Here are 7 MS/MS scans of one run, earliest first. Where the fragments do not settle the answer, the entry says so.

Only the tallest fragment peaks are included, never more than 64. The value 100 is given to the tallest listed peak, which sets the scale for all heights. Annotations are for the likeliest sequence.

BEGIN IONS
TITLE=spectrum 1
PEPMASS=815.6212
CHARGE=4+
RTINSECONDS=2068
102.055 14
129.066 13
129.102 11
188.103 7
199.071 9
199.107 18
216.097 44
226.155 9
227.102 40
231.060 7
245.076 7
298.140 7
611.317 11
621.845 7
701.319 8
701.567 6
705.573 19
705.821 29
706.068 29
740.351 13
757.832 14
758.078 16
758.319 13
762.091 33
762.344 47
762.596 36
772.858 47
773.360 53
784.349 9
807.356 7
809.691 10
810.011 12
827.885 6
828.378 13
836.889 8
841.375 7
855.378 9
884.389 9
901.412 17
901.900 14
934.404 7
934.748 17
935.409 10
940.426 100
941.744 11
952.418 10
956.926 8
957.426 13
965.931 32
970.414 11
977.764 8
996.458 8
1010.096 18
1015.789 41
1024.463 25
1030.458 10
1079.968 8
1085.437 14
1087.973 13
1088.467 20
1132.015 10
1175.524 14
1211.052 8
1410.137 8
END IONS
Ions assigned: none
Candidates, best first: unidentified

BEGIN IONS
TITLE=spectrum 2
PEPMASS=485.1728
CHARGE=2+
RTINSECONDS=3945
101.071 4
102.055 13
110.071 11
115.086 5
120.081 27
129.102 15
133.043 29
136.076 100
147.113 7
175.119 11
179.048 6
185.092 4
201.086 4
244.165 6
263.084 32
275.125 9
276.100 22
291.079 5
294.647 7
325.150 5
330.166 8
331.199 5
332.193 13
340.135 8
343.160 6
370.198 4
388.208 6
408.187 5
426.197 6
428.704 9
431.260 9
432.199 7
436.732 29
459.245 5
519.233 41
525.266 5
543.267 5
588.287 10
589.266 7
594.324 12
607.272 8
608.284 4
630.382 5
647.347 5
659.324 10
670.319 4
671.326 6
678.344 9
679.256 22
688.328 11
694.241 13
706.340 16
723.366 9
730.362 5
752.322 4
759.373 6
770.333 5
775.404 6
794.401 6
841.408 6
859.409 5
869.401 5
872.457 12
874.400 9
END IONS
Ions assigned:
179.048	y1
276.100	y2
432.199	y3
519.233	y4
679.256	y5
340.135	y5++
291.079	b2
694.241	b5
263.084	a2
120.081	immonium F
133.043	immonium C(cam)
Candidates, best first:
1. C[Pyro-carbamidomethyl]FC[Carbamidomethyl]SRPC[Carbamidomethyl] (0.75)
2. none of these (0.25)

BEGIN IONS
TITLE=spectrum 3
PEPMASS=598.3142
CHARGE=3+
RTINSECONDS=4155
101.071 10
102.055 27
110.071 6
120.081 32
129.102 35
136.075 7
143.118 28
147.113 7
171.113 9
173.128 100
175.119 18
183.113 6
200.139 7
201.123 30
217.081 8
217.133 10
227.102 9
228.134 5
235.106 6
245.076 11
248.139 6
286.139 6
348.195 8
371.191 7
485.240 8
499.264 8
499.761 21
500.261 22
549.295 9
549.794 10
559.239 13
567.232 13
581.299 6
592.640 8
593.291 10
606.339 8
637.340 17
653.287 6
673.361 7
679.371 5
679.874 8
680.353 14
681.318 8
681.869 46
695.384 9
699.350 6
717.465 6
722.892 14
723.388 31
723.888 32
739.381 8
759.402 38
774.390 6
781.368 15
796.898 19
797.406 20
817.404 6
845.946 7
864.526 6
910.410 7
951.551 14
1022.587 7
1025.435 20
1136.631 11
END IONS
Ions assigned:
147.113	y1
864.526	y7
951.551	y8
1022.587	y9
1136.631	y10
681.869	y12++
739.381	y13++
796.898	y14++
201.123	b2
129.102	y1-H2O
183.113	b2-H2O
173.128	a2
348.195	int. SFL
102.055	immonium E
120.081	immonium F
797.406	y14++ M+1
Candidates, best first:
1. SLDDPQ[Deamidated]NASFLESIKK (0.60)
2. SLDDPQN[Deamidated]ASFLESIKK (0.20)
3. none of these (0.20)

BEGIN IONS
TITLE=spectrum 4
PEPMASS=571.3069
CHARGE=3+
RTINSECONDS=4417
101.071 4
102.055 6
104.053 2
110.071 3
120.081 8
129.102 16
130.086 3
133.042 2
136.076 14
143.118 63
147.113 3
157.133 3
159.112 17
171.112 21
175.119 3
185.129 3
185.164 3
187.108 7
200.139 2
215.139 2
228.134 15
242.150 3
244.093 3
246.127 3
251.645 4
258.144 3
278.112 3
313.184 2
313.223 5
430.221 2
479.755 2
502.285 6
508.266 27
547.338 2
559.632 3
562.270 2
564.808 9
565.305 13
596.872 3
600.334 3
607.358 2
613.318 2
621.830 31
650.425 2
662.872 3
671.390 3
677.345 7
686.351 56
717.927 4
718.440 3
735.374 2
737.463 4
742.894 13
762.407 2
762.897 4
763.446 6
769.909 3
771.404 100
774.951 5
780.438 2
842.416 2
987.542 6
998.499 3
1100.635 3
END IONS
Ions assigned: none
Candidates, best first: none found

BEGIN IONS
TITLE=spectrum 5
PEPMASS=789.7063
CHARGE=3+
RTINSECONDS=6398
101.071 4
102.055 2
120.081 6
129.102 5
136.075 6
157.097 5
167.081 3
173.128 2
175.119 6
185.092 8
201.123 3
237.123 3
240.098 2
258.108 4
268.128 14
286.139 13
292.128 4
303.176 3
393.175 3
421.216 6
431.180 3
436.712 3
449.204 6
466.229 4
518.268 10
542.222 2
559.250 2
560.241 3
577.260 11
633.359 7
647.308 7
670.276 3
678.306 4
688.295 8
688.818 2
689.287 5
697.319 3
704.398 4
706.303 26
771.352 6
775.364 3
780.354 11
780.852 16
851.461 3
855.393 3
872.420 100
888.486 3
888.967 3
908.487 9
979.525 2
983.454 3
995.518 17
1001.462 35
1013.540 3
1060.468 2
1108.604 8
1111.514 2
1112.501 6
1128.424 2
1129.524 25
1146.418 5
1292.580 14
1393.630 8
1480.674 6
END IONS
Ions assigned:
633.359	y5
704.398	y6
851.461	y7
908.487	y8
995.518	y9
1108.604	y10
258.108	b2
1146.418	b10
129.102	y1-H2O
240.098	b2-H2O
102.055	a1
101.071	immonium Q
120.081	immonium F
Candidates, best first:
1. Q[Deamidated]QEEENEGSNILSGFAPEFLK (0.35)
2. QQ[Deamidated]EEENEGSNILSGFAPEFLK (0.20)
3. QQEEENEGSN[Deamidated]ILSGFAPEFLK (0.15)
4. QQEEEN[Deamidated]EGSNILSGFAPEFLK (0.10)

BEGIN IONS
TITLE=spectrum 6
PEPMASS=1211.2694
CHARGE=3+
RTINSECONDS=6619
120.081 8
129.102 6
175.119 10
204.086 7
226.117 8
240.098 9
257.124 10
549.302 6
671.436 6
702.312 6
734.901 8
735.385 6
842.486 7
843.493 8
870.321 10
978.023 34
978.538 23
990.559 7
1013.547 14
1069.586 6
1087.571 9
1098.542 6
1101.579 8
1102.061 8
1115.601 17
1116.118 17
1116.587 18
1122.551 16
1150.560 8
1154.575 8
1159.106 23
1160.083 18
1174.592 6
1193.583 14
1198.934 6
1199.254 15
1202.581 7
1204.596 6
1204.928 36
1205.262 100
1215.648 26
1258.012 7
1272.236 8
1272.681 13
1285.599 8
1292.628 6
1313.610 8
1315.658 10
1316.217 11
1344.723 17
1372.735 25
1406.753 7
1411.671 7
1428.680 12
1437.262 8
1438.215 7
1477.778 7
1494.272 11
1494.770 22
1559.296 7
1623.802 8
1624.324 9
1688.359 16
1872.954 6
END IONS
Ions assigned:
175.119	y1
671.436	y5
734.901	y12++
978.023	y16++
1013.547	y17++
1115.601	y19++
1159.106	y20++
1215.648	y21++
1372.735	y25++
1437.262	y26++
1494.272	y27++
257.124	b2
240.098	b2-NH3
870.321	b7-NH3
1204.928	parent-H2O+++
1205.262	parent-NH3+++
120.081	immonium F
1494.770	y27++ M+1
Candidates, best first:
1. QQEEENEGGSILSGFAPEFLEHAFVVDRQIVR isolated at M+1 (0.60)
2. QQEEEN[Deamidated]EGGSILSGFAPEFLEHAFVVDRQIVR (0.25)
3. none of these (0.15)

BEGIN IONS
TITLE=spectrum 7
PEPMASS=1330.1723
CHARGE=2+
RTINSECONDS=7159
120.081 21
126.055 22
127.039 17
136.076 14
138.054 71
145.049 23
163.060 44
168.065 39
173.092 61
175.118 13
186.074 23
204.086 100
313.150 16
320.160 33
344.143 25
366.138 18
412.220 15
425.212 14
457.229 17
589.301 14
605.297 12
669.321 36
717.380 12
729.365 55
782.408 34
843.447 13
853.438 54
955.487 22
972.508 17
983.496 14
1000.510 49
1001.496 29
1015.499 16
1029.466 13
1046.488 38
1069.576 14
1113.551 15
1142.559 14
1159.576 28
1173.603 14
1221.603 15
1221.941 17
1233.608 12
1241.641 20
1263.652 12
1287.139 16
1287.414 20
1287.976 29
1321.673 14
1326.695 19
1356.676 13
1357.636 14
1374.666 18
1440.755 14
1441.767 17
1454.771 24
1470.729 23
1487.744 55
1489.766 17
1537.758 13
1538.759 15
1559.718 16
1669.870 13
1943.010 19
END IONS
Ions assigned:
173.092	y2
320.160	y3
1046.488	b10
1159.576	b11
1374.666	b13
1487.744	b14
1029.466	b10-NH3
1357.636	b13-NH3
1470.729	b14-NH3
313.150	int. PSQ
412.220	int. PSQV
669.321	int. PSQVQE
120.081	immonium F
Candidates, best first:
1. NFLAGSQDNVISQIPSQVQELAFPG (0.90)
Modified residues: none | Formula: C118H183N31O39 | Precursor mass error: +0.4 ppm | Explained intensity: 24% | Bond coverage: 6 of 24 | Specificity: one end was not made by the enzyme

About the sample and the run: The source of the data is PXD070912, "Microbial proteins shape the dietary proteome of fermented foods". Bead-beating lysis in 5% SDS, S-Trap digestion with trypsin, 1 µg peptides on 75 cm PepMap C18 nanoLC, 140 min gradient, Orbitrap Exploris 480 DDA top-15. The sample: material: tempeh; extract: SDS lysate, S-Trap tryptic peptides. Peptides were produced with trypsin as the protease. The mass spectrometer used was Orbitrap Exploris 480, with HCD as the fragmentation method.